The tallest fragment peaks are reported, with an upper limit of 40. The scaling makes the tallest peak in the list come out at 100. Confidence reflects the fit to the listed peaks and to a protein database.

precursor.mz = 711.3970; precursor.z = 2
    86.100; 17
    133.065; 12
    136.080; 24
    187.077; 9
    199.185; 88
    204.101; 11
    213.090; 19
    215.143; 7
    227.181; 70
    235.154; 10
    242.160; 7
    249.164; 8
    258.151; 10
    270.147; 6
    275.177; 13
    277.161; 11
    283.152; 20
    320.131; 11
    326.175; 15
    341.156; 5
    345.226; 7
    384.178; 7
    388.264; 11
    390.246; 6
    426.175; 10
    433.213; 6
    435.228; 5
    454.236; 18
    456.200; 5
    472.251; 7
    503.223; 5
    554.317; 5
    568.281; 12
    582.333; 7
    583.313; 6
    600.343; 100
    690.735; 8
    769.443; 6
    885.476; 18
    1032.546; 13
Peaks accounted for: {"y2 +QK": 275.177, "y3 +L": 388.264, "y5 +PD": 600.343, "y8 +DGI": 885.476, "y9 +F": 1032.546, "b2 +IL": 227.181, "b3 +Y": 390.246, "y2-NH3": 258.151, "y5-H2O": 582.333, "y5-NH3": 583.313, "a2": 199.185, "int PD": 213.090, "int LY-CO": 249.164, "int LY": 277.161, "int FDG": 320.131, "int IPD": 326.175, "int YFD": 426.175, "int FDGI": 433.213, "int PDLQ": 454.236, "immonium L/I": 86.100, "immonium Y": 136.080}
Putative peptide: ILYFDGIPDLQK
Match confidence: 99%
Not ruled out: nothing close
Modified residues: none | Elemental formula: C68H104N14O19 | Calculated mass: 1420.7602 Da | Precursor error: +13.5 ppm | Share of listed intensity explained: 76% | Order taken from the database: D5-I7, P8-D9, Q11-K12

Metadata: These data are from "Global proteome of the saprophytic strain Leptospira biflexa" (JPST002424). Conditions of this sample: organism: Leptospira biflexa; strain: serovar Patoc strain Patoc 1 (Paris); fraction: gel section 9. The peptides come from proteins digested with trypsin. Mass spectrometer used: Q Exactive.